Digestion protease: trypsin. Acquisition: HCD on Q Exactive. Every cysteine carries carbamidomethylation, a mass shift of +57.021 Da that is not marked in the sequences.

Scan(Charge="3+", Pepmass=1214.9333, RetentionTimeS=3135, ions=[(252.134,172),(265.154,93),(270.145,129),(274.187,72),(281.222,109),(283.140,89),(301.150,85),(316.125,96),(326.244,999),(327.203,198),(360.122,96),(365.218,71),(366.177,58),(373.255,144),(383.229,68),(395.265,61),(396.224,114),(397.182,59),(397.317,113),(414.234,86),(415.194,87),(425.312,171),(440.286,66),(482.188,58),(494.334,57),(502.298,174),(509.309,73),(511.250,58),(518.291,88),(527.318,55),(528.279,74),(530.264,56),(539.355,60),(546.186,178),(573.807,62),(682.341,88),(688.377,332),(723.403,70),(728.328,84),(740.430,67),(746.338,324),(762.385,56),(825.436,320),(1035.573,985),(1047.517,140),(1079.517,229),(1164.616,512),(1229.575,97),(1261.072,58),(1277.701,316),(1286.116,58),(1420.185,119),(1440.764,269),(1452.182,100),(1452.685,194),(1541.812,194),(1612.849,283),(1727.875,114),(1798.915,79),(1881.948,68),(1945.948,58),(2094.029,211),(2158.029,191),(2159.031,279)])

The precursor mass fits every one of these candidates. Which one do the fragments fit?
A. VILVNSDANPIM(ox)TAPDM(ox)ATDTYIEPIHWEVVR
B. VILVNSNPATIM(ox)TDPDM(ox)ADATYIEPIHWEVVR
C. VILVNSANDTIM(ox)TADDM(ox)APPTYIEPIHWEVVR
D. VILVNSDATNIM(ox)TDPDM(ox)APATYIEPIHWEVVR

Which one? B, VILVNSNPATIM(ox)TDPDM(ox)ADATYIEPIHWEVVR.

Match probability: 99%
Ions assigned: 252.134 = int(PAT-H2O) | 270.145 = int(PAT) | 274.187 = y2 | 283.140 = int(NPA) | 301.150 = int(VNS) | 316.125 = int(NSN) | 326.244 = b3 | 327.203 = int(LVN) | 360.122 = int(PDM(ox)) | 373.255 = y3 | 383.229 = int(PATI) | 397.317 = a4 | 414.234 = int(LVNS) | 415.194 = int(VNSN) | 425.312 = b4 | 440.286 = int(ILVN) | 502.298 = y4 | 518.291 = y8++ | 530.264 = int(PATIM(ox)) | 539.355 = b5 | 546.186 = int(PDM(ox)AD) | 573.807 = y9-H2O++ | 688.377 = y5 | 723.403 = b7-NH3 | 740.430 = b7 | 825.436 = y6 | 1035.573 = y8 | 1047.517 = y18-CH4SO++ | 1079.517 = y18++ | 1164.616 = y9 | 1261.072 = y21++ | 1277.701 = y10 | 1420.185 = y25-CH4SO++ | 1440.764 = y11 | 1452.182 = y25++ | 1452.685 = y25++ isotope | 1541.812 = y12 | 1612.849 = y13 | 1727.875 = y14 | 1798.915 = y15 | 1881.948 = y16-CH4SO | 1945.948 = y16 | 2094.029 = y18-CH4SO | 2158.029 = y18 | 2159.031 = y18 isotope